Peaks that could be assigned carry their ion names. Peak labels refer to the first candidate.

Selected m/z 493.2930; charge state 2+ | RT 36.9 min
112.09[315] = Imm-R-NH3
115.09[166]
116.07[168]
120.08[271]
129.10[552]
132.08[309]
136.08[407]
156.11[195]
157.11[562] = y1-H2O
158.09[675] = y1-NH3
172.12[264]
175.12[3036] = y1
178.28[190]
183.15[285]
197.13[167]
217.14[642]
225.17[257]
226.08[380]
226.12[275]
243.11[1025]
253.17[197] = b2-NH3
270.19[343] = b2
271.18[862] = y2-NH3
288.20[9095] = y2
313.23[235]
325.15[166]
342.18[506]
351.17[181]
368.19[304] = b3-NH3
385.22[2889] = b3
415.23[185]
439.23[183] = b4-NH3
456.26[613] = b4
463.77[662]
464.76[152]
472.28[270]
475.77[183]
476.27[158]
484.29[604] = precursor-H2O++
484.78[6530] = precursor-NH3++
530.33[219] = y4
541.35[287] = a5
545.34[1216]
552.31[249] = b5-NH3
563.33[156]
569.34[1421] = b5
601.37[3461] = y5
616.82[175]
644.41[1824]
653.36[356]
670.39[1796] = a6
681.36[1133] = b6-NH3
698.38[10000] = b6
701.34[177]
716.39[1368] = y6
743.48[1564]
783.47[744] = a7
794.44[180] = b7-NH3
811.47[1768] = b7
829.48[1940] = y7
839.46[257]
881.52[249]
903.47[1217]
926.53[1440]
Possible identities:
- RLDALELR [99%]
Elemental formula: C42H76N14O13; Error: -0.2 ppm; Backbone bonds with an ion: 7 of 7; Protein match: MICAL-like protein 2 (MICALL2, Q8IY33); Taxon: Homo sapiens; Neutral mass: 984.571 Da

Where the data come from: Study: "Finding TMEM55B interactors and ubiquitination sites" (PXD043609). Sample organism: Homo sapiens. Conditions of this sample: strain: U2OS; material: cells; genotype: overexpression of TMEM55B-GFP; extract: GFP immunoprecipitation, gel bands. The digest was prepared with trypsin. Fragmentation: HCD; instrument: Orbitrap Fusion Lumos.